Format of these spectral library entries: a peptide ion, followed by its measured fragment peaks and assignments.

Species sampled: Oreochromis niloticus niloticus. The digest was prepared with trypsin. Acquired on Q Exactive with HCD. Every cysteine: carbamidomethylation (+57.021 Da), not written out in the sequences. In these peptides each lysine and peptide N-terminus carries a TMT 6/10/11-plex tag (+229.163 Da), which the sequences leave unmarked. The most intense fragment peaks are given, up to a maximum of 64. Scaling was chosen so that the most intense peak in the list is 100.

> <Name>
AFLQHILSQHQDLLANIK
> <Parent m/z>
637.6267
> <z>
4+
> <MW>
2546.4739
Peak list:
[101.071, 13] <imm. Q>
[102.055, 4]
[110.071, 100] <imm. H>
[120.081, 24] <imm. F>
[136.076, 7]
[159.091, 3]
[175.119, 6]
[183.149, 3]
[186.087, 3] <int(AN)>
[200.139, 3]
[201.123, 3] <int(LS)>
[223.155, 3]
[229.118, 3] <int(DL)>
[230.170, 26] <intact tag>
[244.093, 3] <int(QD)>
[248.180, 10]
[266.125, 3] <int(QH)>
[301.207, 5] <b1>
[322.187, 2]
[376.275, 40] <y1>
[381.152, 6] <int(HQD)>
[399.745, 2]
[413.742, 26] <b5++>
[448.276, 10] <b2>
[456.287, 2]
[470.284, 12] <b6++>
[473.327, 3]
[474.612, 4]
[480.238, 3]
[489.360, 12] <y2>
[499.345, 3]
[511.624, 3] <b11+++>
[526.826, 5] <b7++>
[527.269, 3]
[543.334, 3]
[544.289, 4]
[549.965, 28] <b12+++>
[561.363, 10] <b3>
[575.295, 3]
[578.323, 3]
[578.386, 3]
[586.336, 3]
[586.380, 2] <y3-NH3>
[587.659, 2] <b13+++>
[596.242, 3]
[603.403, 16] <y3>
[634.373, 3] <b9++>
[657.413, 4] <y4-NH3>
[661.426, 2] <a4>
[674.440, 19] <y4>
[685.408, 8]
[689.418, 31] <b4>
[702.902, 3] <b10++>
[709.327, 8]
[711.385, 3]
[787.524, 6] <y5>
[805.429, 7]
[822.410, 5]
[824.444, 8] <b12++>
[826.476, 5] <b5>
[840.434, 5]
[880.983, 3] <b13++>
[975.532, 4]
[996.522, 2]
Estimated confidence: 99%

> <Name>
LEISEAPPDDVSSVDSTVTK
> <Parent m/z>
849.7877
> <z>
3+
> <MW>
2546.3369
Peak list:
[102.055, 6] <imm. E>
[110.072, 6]
[136.076, 8]
[159.092, 6]
[159.113, 5] <int(VS-CO)>
[173.150, 4]
[175.072, 5] <int(SS)>
[175.119, 10]
[185.092, 4] <int(PD-CO)>
[187.108, 7] <int(VS)>
[188.160, 5]
[213.087, 4] <int(PD)>
[230.171, 63] <intact tag>
[248.181, 7]
[272.171, 4]
[301.208, 5]
[301.244, 7]
[310.140, 9] <int(PPD)>
[328.115, 9] <int(PDD)>
[329.239, 10]
[343.255, 6] <b1>
[376.277, 42] <y1>
[425.168, 61] <int(PPDD)>
[472.298, 11] <b2>
[477.325, 74] <y2>
[496.203, 5]
[496.239, 7]
[524.237, 13] <int(PPDDV)>
[539.335, 4]
[559.327, 4]
[576.394, 23] <y3>
[585.381, 9] <b3>
[593.257, 7]
[603.313, 5]
[611.268, 7] <int(PPDDVS)>
[615.357, 6]
[626.373, 20]
[662.280, 7]
[672.415, 9] <b4>
[677.443, 12] <y4>
[698.361, 4]
[722.379, 4]
[741.396, 4]
[750.385, 10]
[764.474, 18] <y5>
[773.465, 7] <a5>
[783.441, 4] <b5-H2O>
[784.433, 8]
[801.459, 40] <b5>
[838.448, 16]
[838.937, 6]
[844.500, 6] <a6>
[854.476, 5]
[863.466, 9]
[872.495, 100] <b6>
[879.501, 27] <y6>
[912.395, 8]
[978.556, 4]
[1065.601, 6] <y8>
[1075.548, 7]
[1152.635, 7] <y9>
[1296.658, 11] <b10>
[1541.783, 4]
[1543.803, 5]
Estimated confidence: 99%

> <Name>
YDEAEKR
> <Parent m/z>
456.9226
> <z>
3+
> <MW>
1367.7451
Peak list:
[102.055, 41] <imm. E>
[110.072, 13]
[112.087, 17] <imm. R-NH3>
[115.087, 7]
[116.071, 12]
[136.076, 21] <imm. Y>
[158.093, 15] <y1-NH3>
[159.040, 15]
[173.150, 6]
[175.119, 78] <y1>
[175.157, 5]
[176.160, 5]
[181.061, 5]
[188.160, 8]
[217.082, 9] <int(DE-CO)>
[229.166, 5]
[230.170, 100] <intact tag>
[245.077, 7] <int(DE)>
[248.181, 40]
[266.692, 89] <y2++>
[312.178, 5]
[316.218, 6]
[344.213, 20]
[365.239, 5] <a1>
[366.732, 33] <y4++>
[376.276, 15]
[377.260, 5]
[393.234, 11] <b1>
[411.246, 5]
[422.249, 6] <y5-H2O++>
[431.254, 47] <y5++>
[469.294, 6]
[488.767, 8] <y6++>
[497.804, 11]
[508.261, 65] <b2>
[515.351, 12] <y2-NH3>
[541.320, 16]
[570.299, 12]
[572.398, 22]
[583.828, 9]
[597.301, 6]
[597.819, 12] <b6++>
[598.312, 7]
[598.810, 8]
[605.814, 16]
[606.317, 44]
[606.820, 53]
[607.322, 57]
[609.310, 11] <a3>
[637.304, 37] <b3>
[644.394, 7] <y3-NH3>
[708.341, 16] <b4>
[753.419, 5]
[754.421, 8]
[755.423, 8]
[757.486, 8]
[758.482, 11]
[760.488, 10]
[809.390, 6] <a5>
[837.385, 17] <b5>
[854.410, 5]
[1054.502, 8]
[1056.505, 6]
[1058.522, 10]
Estimated confidence: 99%

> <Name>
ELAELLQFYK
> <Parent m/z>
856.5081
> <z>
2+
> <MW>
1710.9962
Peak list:
[120.081, 13] <imm. F>
[136.076, 52] <imm. Y>
[173.150, 5]
[175.120, 11]
[186.154, 4]
[188.160, 9]
[197.130, 3]
[212.104, 4]
[230.171, 100] <intact tag>
[248.182, 5]
[326.172, 3]
[329.240, 11]
[331.218, 4] <a1>
[343.256, 4]
[349.246, 8]
[359.214, 19] <b1>
[376.276, 57] <y1>
[377.240, 15]
[434.262, 16]
[442.324, 10]
[472.299, 9] <b2>
[477.324, 18]
[489.361, 15]
[539.341, 9] <y2>
[543.336, 11] <b3>
[553.334, 5]
[564.315, 4]
[581.331, 25]
[590.409, 11]
[605.389, 19]
[618.404, 10]
[661.447, 14]
[672.378, 20] <b4>
[686.409, 10] <y3>
[694.416, 12]
[747.446, 15]
[751.436, 11]
[785.461, 8] <b5>
[814.466, 4] <y4>
[824.507, 11]
[834.485, 4]
[847.499, 4] <prec-H2O++>
[848.003, 9]
[852.485, 5]
[898.542, 9] <b6>
[927.553, 3] <y5>
[930.549, 18]
[939.419, 3]
[962.445, 3]
[966.562, 3]
[1018.596, 13]
[1026.606, 4] <b7>
[1043.634, 9]
[1094.605, 4]
[1223.652, 10]
[1335.761, 4]
[1336.744, 8] <b9>
[1338.695, 3]
[1410.617, 3]
[1482.835, 4]
[1553.871, 9]
[1554.877, 16]
[1555.896, 19]
[1556.894, 24]
Estimated confidence: 99%

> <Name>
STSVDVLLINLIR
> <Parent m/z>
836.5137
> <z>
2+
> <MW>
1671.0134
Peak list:
[101.071, 5]
[110.071, 11]
[112.087, 5] <imm. R-NH3>
[120.081, 17]
[136.076, 19]
[158.092, 8] <y1-NH3>
[159.091, 5]
[173.150, 7]
[175.119, 72] <y1>
[175.156, 6]
[176.159, 6]
[186.153, 7]
[188.159, 12]
[199.180, 8] <int(LL-CO)>
[200.139, 6] <int(IN-CO)>
[227.175, 7] <int(LL)>
[228.134, 15] <int(IN)>
[230.170, 100] <intact tag>
[248.180, 10]
[271.176, 10] <y2-NH3>
[288.203, 6] <y2>
[289.207, 15] <a1>
[315.258, 7]
[317.202, 31] <b1>
[341.218, 12] <int(LIN)>
[343.254, 11]
[376.275, 20]
[390.255, 7] <a2>
[401.286, 6] <y3>
[409.726, 15]
[418.249, 12] <b2>
[466.268, 22]
[473.329, 6]
[477.287, 6] <a3>
[498.302, 7] <y4-NH3>
[503.285, 14]
[505.281, 13] <b3>
[515.330, 7] <y4>
[522.810, 12]
[604.350, 8] <b4>
[628.414, 8] <y5>
[638.352, 9]
[666.348, 27]
[719.377, 58] <b5>
[737.422, 9]
[741.498, 6] <y6>
[765.417, 25]
[814.500, 6]
[818.445, 36] <b6>
[827.508, 13] <prec-H2O++>
[854.581, 8] <y7>
[931.529, 35] <b7>
[953.649, 40] <y8>
[1044.613, 25] <b8>
[1068.676, 13] <y9>
[1157.697, 6] <b9>
[1167.750, 5] <y10>
[1254.777, 11] <y11>
[1271.739, 5] <b10>
[1355.822, 15] <y12>
[1442.855, 11]
[1499.877, 6]
[1513.894, 9]
[1514.894, 37]
Estimated confidence: 99%